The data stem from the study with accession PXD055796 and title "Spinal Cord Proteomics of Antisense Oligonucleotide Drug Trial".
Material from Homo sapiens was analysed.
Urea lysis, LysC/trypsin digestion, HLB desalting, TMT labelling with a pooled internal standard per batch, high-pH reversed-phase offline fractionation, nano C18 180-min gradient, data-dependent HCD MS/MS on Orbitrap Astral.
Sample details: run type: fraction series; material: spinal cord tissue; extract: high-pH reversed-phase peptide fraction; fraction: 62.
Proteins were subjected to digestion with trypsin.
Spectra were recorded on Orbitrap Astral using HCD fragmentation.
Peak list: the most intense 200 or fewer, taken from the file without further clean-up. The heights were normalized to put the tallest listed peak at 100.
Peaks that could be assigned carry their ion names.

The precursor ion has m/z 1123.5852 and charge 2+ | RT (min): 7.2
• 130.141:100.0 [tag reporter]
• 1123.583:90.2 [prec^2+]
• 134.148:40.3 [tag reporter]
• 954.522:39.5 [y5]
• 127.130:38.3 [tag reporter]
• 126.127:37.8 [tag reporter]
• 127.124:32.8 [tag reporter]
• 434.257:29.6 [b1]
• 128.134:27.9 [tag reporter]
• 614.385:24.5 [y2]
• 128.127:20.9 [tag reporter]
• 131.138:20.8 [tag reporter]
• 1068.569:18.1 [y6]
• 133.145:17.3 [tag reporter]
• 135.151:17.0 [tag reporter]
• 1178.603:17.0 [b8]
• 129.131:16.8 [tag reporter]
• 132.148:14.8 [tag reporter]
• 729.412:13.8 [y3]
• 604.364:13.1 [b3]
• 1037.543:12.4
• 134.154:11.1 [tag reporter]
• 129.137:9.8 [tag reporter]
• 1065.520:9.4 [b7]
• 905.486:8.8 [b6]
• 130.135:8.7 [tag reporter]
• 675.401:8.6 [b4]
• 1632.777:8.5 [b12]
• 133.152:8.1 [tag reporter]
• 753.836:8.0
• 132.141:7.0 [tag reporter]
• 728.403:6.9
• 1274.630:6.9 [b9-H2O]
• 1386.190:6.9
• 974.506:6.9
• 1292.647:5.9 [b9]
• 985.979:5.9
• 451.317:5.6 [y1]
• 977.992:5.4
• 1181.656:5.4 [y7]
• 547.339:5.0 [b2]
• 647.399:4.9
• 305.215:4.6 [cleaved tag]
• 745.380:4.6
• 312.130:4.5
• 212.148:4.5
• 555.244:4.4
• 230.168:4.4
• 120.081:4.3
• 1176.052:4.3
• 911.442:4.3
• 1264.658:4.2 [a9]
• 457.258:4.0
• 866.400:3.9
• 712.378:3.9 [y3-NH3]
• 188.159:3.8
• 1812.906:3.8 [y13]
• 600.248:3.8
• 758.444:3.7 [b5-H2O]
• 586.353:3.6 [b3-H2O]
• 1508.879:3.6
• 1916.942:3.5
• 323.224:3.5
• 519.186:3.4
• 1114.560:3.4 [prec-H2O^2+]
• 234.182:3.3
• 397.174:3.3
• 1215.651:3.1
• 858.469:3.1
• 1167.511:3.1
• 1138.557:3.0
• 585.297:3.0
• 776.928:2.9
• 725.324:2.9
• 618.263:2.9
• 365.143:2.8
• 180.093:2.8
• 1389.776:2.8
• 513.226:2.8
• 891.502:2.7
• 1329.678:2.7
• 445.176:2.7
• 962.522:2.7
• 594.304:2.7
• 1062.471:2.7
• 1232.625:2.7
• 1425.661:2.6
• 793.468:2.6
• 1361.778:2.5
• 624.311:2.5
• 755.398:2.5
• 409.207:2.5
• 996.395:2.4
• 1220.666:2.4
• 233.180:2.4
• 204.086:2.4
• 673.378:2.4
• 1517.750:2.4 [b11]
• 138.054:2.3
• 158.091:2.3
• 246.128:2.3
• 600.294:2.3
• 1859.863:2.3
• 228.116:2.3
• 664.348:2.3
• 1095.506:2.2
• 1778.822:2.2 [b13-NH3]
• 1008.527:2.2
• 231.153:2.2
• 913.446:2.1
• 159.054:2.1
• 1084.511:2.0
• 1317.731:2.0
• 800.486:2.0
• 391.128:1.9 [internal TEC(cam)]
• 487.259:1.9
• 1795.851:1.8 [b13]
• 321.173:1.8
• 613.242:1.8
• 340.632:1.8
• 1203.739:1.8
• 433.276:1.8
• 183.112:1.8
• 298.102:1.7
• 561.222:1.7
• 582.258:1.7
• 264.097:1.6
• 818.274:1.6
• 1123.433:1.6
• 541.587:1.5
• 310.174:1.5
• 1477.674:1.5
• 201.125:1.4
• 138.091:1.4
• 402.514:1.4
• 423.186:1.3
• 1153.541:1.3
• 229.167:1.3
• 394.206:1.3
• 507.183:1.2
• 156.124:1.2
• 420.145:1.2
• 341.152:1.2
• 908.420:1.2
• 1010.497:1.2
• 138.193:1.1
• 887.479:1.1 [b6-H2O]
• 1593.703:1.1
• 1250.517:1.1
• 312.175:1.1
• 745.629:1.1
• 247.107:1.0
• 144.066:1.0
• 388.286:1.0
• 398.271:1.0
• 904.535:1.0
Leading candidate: (tmtpro)-ELGATEC(cam)INPQDYK(tmtpro) (confidence 99%)
Modifications: a TMTpro tag on the N-terminus, carbamidomethylation on C7 and a TMTpro tag on K14 | Elemental formula: C85[13C]14H158N20[15N]4O32S | Precursor error: +0.6 ppm | Explained intensity: 72% | Cleavages seen: 11 of 13 | Neutral mass: 2245.156 Da